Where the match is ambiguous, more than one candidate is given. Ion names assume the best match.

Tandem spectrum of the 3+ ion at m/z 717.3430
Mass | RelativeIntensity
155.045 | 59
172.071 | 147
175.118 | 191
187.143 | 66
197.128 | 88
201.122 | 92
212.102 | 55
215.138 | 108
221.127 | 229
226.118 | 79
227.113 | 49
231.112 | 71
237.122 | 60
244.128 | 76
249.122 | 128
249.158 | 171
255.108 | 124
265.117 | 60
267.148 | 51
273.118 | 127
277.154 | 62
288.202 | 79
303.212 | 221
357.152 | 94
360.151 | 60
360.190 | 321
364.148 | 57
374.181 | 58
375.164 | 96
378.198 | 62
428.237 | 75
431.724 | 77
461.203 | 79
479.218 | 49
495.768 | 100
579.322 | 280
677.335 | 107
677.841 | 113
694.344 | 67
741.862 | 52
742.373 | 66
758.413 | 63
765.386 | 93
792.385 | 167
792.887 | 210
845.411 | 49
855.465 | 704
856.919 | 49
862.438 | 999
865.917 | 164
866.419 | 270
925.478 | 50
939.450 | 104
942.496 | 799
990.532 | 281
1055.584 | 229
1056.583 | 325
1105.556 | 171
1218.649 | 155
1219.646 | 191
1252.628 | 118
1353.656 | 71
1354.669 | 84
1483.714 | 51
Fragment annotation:
* 175.118 = y1
* 303.212 = y2
* 579.322 = y4
* 694.344 = y5
* 765.386 = y6
* 862.438 = y7
* 431.724 = y7 2+
* 990.532 = y8
* 495.768 = y8 2+
* 1105.556 = y9
* 1252.628 = y10
* 677.335 = y11 2+
* 741.862 = y12 2+
* 792.385 = y13 2+
* 865.917 = y14 2+
* 939.450 = y15 2+
* 172.071 = b2
* 273.118 = b3
* 845.411 = y7-NH3
* 856.919 = y14-H2O 2+
* 155.045 = b2-NH3
* 255.108 = b3-H2O
* 364.148 = internal TFD
* 677.841 = y11 2+ M+1
* 792.887 = y13 2+ M+1
* 866.419 = y14 2+ M+1
Candidates:
1. GNTFFTETFDKPADFEKR	near certain, 99%
Modifications: none
Molecular formula: C98H140N24O31
Calculated mass: 2149.0116 Da
Matched intensity: 46%
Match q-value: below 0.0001
Organism: Mytilus edulis
Probably mixed in: LTYISPNLNELR, charge 2, m/z 716.89; its peaks: b2 215.138, y2 288.202, b3 378.198, y6 758.413, y7 855.465, y8 942.496, y9 1055.584, y10 1218.649

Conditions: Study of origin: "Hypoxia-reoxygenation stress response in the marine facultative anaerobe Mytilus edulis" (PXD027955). Taxon: Mytilus edulis. The sample: material: digestive gland mitochondria; extract: phosphoprotein enrichment; treatment: hypoxia-reoxygenation (10 min anoxia, 15 min reoxygenation). Protease for the digest: trypsin. Data acquired on Q Exactive.